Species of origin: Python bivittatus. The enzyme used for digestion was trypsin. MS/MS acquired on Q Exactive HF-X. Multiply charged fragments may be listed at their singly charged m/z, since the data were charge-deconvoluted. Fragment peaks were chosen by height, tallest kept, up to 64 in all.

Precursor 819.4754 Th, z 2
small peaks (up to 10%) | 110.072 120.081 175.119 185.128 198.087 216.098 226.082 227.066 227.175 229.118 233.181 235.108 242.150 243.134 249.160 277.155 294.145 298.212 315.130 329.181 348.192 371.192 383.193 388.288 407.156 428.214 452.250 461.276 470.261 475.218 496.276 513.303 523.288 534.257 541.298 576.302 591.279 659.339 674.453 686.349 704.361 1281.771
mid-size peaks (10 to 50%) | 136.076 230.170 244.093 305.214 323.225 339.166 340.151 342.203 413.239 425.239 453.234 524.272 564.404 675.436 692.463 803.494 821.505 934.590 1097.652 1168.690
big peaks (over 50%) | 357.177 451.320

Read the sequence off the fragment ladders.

With a charge of 2+, the precursor at m/z 819.4754 amounts to 1636.936 Da as a neutral molecule.

With water plus a proton (19.018) as the starting point, the y ladder from the C-terminus reads:
y1 451.320: +432.302 = K(+304.21)
y2 564.404: +113.084 = L/I
y3 692.463: +128.059 = Q
y4 821.505: +129.042 = E
y5 934.590: +113.085 = L/I
y6 1097.652: +163.062 = Y
y7 1168.690: +71.038 = A
y8 1281.771: +113.081 = L/I
What is left from the last y ion to MH+: 356.17 = an unresolved gap

From the N-terminus, the b series, with one proton (1.007) as its origin:
b2 244.093: +243.086 = possibly D + Q, or E + N, or G + W
b3 357.177: +113.084 = L/I
b4 470.261: +113.084 = L/I
b5 541.298: +71.037 = A
b6 704.361: +163.063 = Y

Putting the steps together: {243.086}LLAYLEQLK(tmtpro). This is not a full sequence. L is written for L/I.

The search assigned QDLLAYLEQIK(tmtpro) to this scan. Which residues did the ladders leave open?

QD accounts for the 243.086 gap (calc. 243.086).
Total: 1636.936 Da calculated, 1636.936 Da from the precursor.

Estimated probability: 0.99
Assigned peaks: 136.076 is imm(Y), 185.128 is internal LA, 216.098 is a2, 226.082 is b2-H2O, 227.066 is b2-NH3, 227.175 is internal LL, 229.118 is internal DL, 235.108 is internal AY, 242.150 is internal QI, 243.134 is internal LE, 244.093 is b2, 249.160 is internal YL-CO, 277.155 is internal YL, 298.212 is internal LLA, 305.214 is whole tag, 329.181 is a3, 339.166 is b3-H2O, 340.151 is b3-NH3, 342.203 is internal DLL, 348.192 is internal LAY, 357.177 is b3, 371.192 is internal LEQ, 413.239 is internal DLLA, 451.320 is y1, 452.250 is b4-H2O, 453.234 is b4-NH3, 461.276 is internal LLAY, 470.261 is b4, 513.303 is a5, 523.288 is b5-H2O, 524.272 is b5-NH3, 534.257 is internal YLEQ, 541.298 is b5, 564.404 is y2, 674.453 is y3-H2O, 675.436 is y3-NH3, 686.349 is b6-H2O, 692.463 is y3, 704.361 is b6, 803.494 is y4-H2O, 821.505 is y4, 934.590 is y5, 1097.652 is y6, 1168.690 is y7, 1281.771 is y8